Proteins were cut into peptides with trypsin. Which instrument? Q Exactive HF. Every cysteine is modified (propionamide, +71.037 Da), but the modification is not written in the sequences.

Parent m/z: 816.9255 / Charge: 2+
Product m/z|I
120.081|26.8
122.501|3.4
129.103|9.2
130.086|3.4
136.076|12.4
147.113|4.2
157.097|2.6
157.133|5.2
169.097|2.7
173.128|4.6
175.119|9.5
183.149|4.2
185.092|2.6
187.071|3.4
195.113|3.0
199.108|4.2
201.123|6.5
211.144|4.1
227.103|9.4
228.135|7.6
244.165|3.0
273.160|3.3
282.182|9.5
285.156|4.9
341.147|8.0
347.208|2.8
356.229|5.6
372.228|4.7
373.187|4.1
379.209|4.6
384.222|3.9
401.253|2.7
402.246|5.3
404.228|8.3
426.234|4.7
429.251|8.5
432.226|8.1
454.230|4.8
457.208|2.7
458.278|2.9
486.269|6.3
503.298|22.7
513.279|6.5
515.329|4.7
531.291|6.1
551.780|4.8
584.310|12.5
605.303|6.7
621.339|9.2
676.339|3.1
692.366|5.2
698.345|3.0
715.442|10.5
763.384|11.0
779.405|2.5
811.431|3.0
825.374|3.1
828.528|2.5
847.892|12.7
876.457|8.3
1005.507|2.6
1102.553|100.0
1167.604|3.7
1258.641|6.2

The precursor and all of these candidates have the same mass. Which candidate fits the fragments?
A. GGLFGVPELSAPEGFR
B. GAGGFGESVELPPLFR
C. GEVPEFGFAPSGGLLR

(A)

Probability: 0.99
Assignments: imm F (120.081) | internal GV-CO (129.103) | internal GV (157.097) | internal AP (169.097) | internal LS-CO (173.128) | y1 (175.119) | internal EG (187.071) | internal PE-CO (199.108) | internal LS (201.123) | internal PE (227.103) | b3 (228.135) | y3 (379.209) | a5 (404.228) | b5 (432.226) | a6 (503.298) | b6-H2O (513.279) | b6 (531.291) | y10++ (551.780) | y5 (605.303) | y6 (676.339) | y7 (763.384) | y15-H2O++ (779.405) | y8 (876.457) | y9 (1005.507) | y10 (1102.553) | y12 (1258.641)